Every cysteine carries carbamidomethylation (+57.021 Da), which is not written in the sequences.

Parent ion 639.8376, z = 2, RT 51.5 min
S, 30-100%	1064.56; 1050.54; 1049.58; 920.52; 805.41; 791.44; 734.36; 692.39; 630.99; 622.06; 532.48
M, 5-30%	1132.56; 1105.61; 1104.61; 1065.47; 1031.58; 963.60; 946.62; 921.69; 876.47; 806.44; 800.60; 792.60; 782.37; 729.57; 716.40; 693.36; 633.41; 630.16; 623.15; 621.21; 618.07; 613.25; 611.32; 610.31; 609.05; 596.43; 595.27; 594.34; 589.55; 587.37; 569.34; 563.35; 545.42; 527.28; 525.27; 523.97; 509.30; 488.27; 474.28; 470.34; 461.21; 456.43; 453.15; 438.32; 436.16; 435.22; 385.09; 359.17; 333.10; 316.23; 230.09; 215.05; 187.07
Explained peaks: b2 (230.09), b3 (359.17), y3 (435.22), b4-H2O (470.34), b4 (488.27), y8(2+) (525.27), y4-H2O (545.42), y4 (563.35), b5-H2O (569.34), b5 (587.37), y9(2+) (589.55), parent-H2O(2+) (630.99), y5 (692.39), y5 isotope (693.36), b6 (716.40), y6 (791.44), y6 isotope (792.60), y7 (920.52), y7 isotope (921.69), y8-H2O (1031.58), y8 (1049.58), y8 isotope (1050.54), b9 (1104.61), b9 isotope (1105.61)
Shortlist:
1. TKEEVEQFIR: 0.99
Mods: none | Elemental formula: C56H91N15O19 | Monoisotopic mass: 1277.6616 Da | Precursor mass error: -0.7 ppm | Matched intensity: 51% | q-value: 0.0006 | From protein: Thiol-disulfide isomerase/thioredoxin (HNR31_000601, A0A7W0BZ86) | Taxon: Thermaerobacillus caldiproteolyticus | Observed mass: 1277.661 Da | Order taken from the database: F8-I9

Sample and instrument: The analysed material came from Thermaerobacillus caldiproteolyticus. Sample details: strain: 1A02591; material: culture supernatant (secretome); medium: casein medium (0.3% casein, 0.2% yeast extract, artificial seawater, pH 7.5); time: 12 h growth at 55°C; extract: TCA/acetone precipitated proteins, trypsin digest; genome: JAEILW000000000. Peptides were produced with trypsin as the protease. Which instrument and fragmentation? LTQ Orbitrap Elite and CID. Low-resolution MS/MS; allow 0.5 m/z on fragment masses.